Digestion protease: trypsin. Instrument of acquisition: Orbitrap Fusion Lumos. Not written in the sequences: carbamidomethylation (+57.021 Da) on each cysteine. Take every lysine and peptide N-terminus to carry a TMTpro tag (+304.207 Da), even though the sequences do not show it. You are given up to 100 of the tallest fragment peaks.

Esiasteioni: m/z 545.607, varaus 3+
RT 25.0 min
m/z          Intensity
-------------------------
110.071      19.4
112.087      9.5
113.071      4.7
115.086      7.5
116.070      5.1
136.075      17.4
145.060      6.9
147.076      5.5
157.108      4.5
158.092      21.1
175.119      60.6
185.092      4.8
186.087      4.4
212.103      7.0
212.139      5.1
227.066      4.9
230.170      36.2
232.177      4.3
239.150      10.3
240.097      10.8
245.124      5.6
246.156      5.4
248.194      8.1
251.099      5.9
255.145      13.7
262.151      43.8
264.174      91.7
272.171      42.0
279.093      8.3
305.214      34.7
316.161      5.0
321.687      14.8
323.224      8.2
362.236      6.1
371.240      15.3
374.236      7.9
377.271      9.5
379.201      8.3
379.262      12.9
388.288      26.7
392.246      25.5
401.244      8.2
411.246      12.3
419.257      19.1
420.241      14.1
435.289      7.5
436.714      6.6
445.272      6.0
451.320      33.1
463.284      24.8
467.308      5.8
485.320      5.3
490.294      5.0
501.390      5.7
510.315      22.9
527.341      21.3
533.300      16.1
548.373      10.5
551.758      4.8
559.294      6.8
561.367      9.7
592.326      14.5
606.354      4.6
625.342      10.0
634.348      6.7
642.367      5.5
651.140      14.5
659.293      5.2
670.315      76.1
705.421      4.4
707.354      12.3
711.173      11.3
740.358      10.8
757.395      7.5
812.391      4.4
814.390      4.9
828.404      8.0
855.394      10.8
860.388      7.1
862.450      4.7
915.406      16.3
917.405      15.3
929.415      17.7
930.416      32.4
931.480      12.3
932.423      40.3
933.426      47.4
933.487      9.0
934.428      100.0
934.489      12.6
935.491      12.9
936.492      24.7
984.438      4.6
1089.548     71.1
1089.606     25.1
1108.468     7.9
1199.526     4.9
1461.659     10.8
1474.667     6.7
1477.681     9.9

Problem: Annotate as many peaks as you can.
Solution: 112.087 imm R-NH3 | 157.108 y1-H2O | 158.092 y1-NH3 | 175.119 y1 | 255.145 y2-NH3 | 264.174 y4++ | 272.171 y2 | 305.214 whole tag | 321.687 y5++ | 379.201 y6++ | 411.246 y3-NH3 | 419.257 b1 | 436.714 y7++ | 510.315 y4-NH3 | 527.341 y4 | 533.300 b2 | 551.758 y9++ | 606.354 a3 | 625.342 y5-NH3 | 634.348 b3 | 642.367 y5 | 757.395 y6 | 855.394 y7-NH3 | 984.438 y8-NH3 | 1108.468 b7 | 1199.526 y10-NH3

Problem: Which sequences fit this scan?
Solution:
1) NNTEDDDVRPR [0.99]

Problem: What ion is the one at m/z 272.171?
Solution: Assignment for m/z 272.171: y2, i.e. the last 2 residues (PR), charge 1+.

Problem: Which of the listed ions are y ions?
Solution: y1, y2, y4, y5, y6, y7 and y9.

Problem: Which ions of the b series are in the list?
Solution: b1, b2, b3 and b7.

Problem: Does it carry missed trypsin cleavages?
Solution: The peptide contains none.